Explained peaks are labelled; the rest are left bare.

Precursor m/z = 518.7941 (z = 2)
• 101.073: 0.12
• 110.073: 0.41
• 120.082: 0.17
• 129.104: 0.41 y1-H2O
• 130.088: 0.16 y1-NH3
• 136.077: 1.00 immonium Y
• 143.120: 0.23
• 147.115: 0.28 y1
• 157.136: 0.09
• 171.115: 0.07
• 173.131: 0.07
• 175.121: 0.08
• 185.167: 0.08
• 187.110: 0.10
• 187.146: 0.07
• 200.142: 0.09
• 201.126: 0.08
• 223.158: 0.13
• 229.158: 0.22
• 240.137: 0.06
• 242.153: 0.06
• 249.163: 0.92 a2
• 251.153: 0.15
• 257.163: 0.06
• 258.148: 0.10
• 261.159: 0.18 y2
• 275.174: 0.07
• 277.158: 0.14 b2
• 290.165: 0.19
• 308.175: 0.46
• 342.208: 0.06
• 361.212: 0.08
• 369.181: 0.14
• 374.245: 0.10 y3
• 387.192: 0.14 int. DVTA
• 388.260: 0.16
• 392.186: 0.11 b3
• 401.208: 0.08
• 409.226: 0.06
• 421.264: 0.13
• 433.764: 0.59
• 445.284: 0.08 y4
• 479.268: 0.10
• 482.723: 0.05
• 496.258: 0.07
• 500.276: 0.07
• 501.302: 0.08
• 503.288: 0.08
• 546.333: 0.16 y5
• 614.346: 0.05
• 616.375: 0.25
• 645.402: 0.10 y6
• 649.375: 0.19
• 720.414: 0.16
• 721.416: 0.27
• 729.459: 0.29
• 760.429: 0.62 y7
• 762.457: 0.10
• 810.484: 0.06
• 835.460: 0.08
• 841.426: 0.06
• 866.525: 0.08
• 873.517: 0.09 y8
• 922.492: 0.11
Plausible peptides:
  YIDVTALNK (confident, 99%)
Mods: none; Formula: C47H77N11O15; Share of listed intensity explained: 40%; Order taken from the database: none

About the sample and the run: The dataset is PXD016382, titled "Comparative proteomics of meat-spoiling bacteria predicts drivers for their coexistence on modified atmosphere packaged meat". Enzyme used for proteolysis: trypsin. The instrument was Q Exactive HF-X, and the fragmentation method was HCD.